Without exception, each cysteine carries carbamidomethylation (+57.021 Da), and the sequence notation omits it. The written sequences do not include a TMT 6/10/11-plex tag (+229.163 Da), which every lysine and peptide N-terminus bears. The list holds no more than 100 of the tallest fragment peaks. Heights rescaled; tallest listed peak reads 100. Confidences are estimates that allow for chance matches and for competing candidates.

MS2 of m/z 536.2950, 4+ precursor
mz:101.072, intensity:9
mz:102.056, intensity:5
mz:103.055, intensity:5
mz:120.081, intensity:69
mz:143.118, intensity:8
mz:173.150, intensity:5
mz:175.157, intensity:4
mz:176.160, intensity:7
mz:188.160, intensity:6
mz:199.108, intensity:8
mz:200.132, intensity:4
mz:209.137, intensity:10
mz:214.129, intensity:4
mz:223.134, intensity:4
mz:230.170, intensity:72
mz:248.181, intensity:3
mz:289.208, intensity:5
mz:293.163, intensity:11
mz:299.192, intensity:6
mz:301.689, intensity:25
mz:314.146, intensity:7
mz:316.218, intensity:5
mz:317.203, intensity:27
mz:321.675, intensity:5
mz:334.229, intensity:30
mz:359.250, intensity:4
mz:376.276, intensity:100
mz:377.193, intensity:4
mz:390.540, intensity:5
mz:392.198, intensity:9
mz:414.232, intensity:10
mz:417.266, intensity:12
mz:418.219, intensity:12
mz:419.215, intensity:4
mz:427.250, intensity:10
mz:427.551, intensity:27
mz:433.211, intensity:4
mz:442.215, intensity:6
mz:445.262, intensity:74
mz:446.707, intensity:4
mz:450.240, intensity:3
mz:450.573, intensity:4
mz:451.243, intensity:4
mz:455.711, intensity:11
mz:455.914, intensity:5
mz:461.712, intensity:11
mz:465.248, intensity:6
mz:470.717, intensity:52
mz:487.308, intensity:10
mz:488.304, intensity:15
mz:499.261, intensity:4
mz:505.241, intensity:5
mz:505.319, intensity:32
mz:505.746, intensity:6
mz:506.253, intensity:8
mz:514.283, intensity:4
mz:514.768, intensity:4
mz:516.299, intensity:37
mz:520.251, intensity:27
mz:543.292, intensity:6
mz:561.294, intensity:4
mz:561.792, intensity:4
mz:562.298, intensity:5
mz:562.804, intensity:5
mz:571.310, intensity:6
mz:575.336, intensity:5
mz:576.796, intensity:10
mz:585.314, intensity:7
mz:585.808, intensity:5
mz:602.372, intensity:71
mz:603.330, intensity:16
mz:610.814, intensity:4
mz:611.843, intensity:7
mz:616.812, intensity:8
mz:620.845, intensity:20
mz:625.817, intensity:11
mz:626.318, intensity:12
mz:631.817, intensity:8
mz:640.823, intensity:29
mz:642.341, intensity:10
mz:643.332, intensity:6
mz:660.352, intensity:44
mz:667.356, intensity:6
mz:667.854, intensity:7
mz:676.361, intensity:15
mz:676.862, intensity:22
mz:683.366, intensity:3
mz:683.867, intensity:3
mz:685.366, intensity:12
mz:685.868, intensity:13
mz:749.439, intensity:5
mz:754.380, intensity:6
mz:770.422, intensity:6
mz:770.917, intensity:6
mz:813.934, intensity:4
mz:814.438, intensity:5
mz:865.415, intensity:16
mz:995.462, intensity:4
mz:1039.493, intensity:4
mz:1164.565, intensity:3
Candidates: unidentified
Measured neutral mass: 2141.151 Da

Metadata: Sample: Mus musculus. Experimental condition: strain: C57BL/6 background; material: tibialis anterior muscle; health: mixed: healthy and Duchenne muscular dystrophy models; time: 16 weeks of age; multiplexed genotypes: wild type, mdx, mdx52 (3 mice each); fraction: IEF fraction 54. Digested with trypsin. The spectra come from Q Exactive, and fragmentation was by HCD.